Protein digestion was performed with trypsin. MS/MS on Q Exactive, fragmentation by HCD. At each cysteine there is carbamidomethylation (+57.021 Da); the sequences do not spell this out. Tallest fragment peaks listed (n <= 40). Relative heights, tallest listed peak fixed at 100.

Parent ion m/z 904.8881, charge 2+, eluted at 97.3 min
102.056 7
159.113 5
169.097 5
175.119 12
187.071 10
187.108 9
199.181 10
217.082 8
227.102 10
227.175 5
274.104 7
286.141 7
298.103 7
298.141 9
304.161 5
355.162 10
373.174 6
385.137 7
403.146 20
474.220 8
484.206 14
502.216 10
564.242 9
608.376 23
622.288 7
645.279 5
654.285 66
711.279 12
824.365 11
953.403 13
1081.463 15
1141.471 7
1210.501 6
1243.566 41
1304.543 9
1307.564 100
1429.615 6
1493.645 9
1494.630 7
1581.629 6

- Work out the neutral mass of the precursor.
  Neutral mass = 2 × (m/z − 1.00728) = 1807.762 Da.

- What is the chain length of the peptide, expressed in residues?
  Length: 15 residues.

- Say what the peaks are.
  y1 +R at 175.119, y2 +E at 304.161, y4 +EM at 564.242, y5 +M[Oxidation] at 711.279, y6 +I at 824.365, y7 +E at 953.403, y8 +Q at 1081.463, y9 +E at 1210.501, y10 +P at 1307.564, y10 2+ at 654.285, y12 +GE at 1493.645, b2 +VS at 187.108, b4 +EG at 373.174, b5 +E at 502.216, y10-CH4SO at 1243.566, y10-CH4SO 2+ at 622.288, y10-H2O 2+ at 645.279, b2-H2O at 169.097, b3-H2O at 298.141, b4-H2O at 355.162, b5-H2O at 484.206, a2 at 159.113, a5 at 474.220, int(EG) at 187.071, int(SE) at 217.082, int(EP) at 227.102, int(SEG) at 274.104, int(SEGE) at 403.146, immonium E at 102.056

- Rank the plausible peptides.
  VSEGEPEQEIM[Oxidation]EMER, 90%; or VSEGEPEQEIMEM[Oxidation]ER, 5%
These differ only in where the modification sits.

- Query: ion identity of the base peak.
  You are looking at y10 at m/z 1307.564, which corresponds to the last 10 residues (PEQEIMEMER), charge 1+.

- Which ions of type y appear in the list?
  y1, y2, y4, y5, y6, y7, y8, y9, y10 and y12.

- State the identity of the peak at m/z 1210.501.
  mz=1210.501; ion=y9; description=the last 9 residues (EQEIMEMER), charge 1+